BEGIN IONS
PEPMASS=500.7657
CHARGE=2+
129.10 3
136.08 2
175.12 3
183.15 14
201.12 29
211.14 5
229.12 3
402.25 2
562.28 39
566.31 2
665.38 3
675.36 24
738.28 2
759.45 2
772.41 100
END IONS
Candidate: DLPIC[Carbamidomethyl]NIR
Certainty: 99%
Modified residues: carbamidomethylation on C5
Elemental formula: C42H73N13O13S
Calculated mass: 999.5172 Da
Precursor error: -0.3 ppm
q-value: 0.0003
From protein: 28S ribosomal protein S11, mitochondrial (LOC113496670, A0A7E5VTU0)
Species: Trichoplusia ni
Measured neutral mass: 999.517 Da
Order not shown by the fragments: D1-L2, N6-I7
Fragment matches: y1 +R 175.12, y3 +NI 402.25, y4 +C[Carbamidomethyl] 562.28, y5 +I 675.36, y6 +P 772.41, b2 +DL 229.12, a2 201.12, int LP-28 183.15, int LP 211.14

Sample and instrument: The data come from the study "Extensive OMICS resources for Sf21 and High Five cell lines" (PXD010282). The study's record names Spodoptera frugiperda and Trichoplusia ni. Sample conditions: strain: High Five; material: cells; extract: tryptic peptides, high pH reversed-phase prefractionated; method: MaxQuant Andromeda peak list, HCD FTMS. The protease used was trypsin. Fragment m/z values are singly charged equivalents where a charge could be assigned, and as recorded otherwise.